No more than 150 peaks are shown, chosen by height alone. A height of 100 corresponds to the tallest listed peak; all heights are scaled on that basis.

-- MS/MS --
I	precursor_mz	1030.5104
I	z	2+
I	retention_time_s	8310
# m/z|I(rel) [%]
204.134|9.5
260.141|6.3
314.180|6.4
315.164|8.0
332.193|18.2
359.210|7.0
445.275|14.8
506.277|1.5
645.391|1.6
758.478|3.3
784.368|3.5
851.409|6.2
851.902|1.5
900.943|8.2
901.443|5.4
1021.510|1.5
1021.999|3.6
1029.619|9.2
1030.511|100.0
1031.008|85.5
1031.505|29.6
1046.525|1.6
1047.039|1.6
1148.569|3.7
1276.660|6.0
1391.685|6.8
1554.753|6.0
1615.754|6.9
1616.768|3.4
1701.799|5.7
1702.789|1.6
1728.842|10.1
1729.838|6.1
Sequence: MKVFYDKDC(+57.02)DLSIIQGK - firm
Mods: carbamidomethylation on C9
Theoretical neutral mass: 2059.0118 Da
Error: -2.7 ppm
Matched intensity: 96%
Cleavages seen: 11 of 16
From protein: Ketol-acid reductoisomerase (NADP(+)) (ilvC, Q88DZ0)
Protein's organism: Pseudomonas putida
Precursor neutral mass: 2059.006 Da
Stretches of unproven order: M1-K2, D8-D10, S12-I13, G16-K17
Peaks accounted for: precursor²⁺ = 1030.511; precursor²⁺ M+1 = 1031.008; precursor²⁺ M+2 = 1031.505; y3 = 332.193; y4 = 445.275; b14 = 1728.842; y2 = 204.134; y15²⁺ = 900.943; y3-NH3 = 315.164; b3 = 359.210; b13 = 1615.754; y12 = 1391.685; y3-H2O = 314.180; b2 = 260.141; y14²⁺ = 851.409; b14 M+1 = 1729.838; y11 = 1276.660; y13 = 1554.753; y14 = 1701.799; y15²⁺ M+1 = 901.443; y10 = 1148.569; precursor-NH3²⁺ = 1021.999; b6 = 784.368; b13 M+1 = 1616.768; y7 = 758.478; y6 = 645.391; y14 M+1 = 1702.789; precursor-H2O²⁺ = 1021.510; b4 = 506.277

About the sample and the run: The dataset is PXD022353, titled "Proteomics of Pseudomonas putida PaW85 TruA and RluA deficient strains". Sample source (organism): Pseudomonas putida KT2440. Conditions of this sample: strain: PaW85 (KT2440 isogenic); material: whole cells; genotype: wild type; medium: M9 glucose + casamino acids; time: mid-log phase. Cleaved with trypsin. The experiment used LTQ Orbitrap XL as its mass spectrometer.